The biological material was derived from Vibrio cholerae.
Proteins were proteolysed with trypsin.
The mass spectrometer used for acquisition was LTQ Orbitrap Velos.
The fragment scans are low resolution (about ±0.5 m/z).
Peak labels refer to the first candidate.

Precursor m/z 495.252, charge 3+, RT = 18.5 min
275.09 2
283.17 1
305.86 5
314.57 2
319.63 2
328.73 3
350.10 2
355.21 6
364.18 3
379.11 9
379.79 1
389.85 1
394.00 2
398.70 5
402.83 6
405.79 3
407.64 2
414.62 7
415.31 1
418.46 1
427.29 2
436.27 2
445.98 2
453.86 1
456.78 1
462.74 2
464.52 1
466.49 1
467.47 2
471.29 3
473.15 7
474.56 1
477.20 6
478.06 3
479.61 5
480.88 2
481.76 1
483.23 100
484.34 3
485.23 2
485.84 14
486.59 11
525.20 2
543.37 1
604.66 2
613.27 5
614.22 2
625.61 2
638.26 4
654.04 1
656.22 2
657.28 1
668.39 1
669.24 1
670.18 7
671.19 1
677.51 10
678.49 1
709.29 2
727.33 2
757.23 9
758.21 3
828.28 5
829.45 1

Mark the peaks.
613.27 y5 | 670.18 y6 +G | 757.23 y7 +S | 828.28 y8 +A | 414.62 y8++ | 471.29 y9++ +I | 677.51 y12++ +KWV | 656.22 b5 | 364.18 b6++ +A | 407.64 b7++ +S | 436.27 b8++ +G | 638.26 b5-H2O | 379.11 y7++ or y3-H2O | 614.22 y5 M+1 | 657.28 b5 M+1 | 671.19 y6 M+1 | 758.21 y7 M+1 | 829.45 y8 M+1

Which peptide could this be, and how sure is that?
{"EKWVIASGDTYSK": "99%"}

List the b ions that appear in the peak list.
b5, b6, b7 and b8.

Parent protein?
RbmA-like FnIII domain-containing protein (FLM02_13040, A0A543Y6B0), residues 220 to 232; number of other genes with the same peptide: 4.

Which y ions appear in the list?
y5, y6, y7, y8, y9 and y12.